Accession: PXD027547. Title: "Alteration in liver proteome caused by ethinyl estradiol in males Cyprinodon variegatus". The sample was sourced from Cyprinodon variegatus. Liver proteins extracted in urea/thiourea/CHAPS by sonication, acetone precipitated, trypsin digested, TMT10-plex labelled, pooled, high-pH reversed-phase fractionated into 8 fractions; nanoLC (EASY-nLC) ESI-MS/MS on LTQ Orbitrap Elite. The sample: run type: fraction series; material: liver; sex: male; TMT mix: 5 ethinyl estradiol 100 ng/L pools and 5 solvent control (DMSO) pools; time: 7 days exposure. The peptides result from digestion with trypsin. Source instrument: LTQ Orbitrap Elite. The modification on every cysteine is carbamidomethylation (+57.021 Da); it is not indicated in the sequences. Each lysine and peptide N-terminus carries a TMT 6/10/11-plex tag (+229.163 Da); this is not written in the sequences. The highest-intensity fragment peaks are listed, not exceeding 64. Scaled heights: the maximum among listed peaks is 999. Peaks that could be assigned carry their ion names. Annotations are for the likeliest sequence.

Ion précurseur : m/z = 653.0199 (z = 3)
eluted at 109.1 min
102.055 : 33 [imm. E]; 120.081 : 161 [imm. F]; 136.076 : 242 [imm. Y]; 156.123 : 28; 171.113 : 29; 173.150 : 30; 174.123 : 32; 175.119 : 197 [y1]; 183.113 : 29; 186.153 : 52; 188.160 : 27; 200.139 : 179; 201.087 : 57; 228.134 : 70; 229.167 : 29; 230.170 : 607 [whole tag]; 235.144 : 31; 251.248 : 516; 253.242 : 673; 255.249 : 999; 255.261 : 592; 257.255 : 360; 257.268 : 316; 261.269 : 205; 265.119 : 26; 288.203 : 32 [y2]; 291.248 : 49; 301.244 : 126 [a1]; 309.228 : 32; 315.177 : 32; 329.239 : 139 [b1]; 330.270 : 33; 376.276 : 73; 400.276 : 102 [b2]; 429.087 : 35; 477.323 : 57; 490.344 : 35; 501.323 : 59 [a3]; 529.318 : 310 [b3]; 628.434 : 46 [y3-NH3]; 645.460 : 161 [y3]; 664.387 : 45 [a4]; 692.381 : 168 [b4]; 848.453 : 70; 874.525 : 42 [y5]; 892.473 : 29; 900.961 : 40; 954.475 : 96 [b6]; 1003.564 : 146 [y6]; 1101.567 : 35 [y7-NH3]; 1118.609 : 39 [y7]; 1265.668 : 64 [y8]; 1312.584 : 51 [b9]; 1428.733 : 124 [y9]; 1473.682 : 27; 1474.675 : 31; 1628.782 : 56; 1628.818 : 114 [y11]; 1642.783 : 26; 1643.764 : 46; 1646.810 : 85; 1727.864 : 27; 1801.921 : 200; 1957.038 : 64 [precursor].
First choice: VAEYFDENDKLR (confidence 0.99)
Modifications: only the fixed ones
Formula: C82[13C]8H139N19[15N]2O27
Calculated monoisotopic mass: 1956.0358 Da
Error: +1.0 ppm
Share of listed intensity explained: 38%
Bonds covered: 10 of 11
From protein: Kynureninase (KYNU, A0A3Q2EKS6)
Precursor neutral mass: 1956.038 Da